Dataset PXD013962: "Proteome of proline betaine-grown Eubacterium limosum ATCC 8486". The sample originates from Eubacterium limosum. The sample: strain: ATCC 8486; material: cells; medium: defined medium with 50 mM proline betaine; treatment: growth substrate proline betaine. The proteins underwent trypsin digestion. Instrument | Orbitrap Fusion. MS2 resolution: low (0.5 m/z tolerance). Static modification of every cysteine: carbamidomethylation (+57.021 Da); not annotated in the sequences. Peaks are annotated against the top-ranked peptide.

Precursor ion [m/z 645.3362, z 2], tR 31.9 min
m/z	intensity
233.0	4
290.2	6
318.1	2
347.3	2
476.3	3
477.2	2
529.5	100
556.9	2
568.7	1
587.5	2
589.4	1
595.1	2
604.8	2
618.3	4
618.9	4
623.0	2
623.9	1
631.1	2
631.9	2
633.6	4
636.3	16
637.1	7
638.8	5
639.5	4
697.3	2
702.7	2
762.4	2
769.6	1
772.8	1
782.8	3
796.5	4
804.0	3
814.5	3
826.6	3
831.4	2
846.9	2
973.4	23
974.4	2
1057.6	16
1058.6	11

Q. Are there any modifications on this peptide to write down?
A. Modifications to report: none.

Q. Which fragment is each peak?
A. {"347.3": "y3", "476.3": "y4", "831.4": "y7", "1057.6": "y9", "529.5": "y9^2", "233.0": "b2", "796.5": "b7-18", "636.3": "prec-18^2", "1058.6": "y9 13C"}

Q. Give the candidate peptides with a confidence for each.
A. MTPEEIIETVK, 99%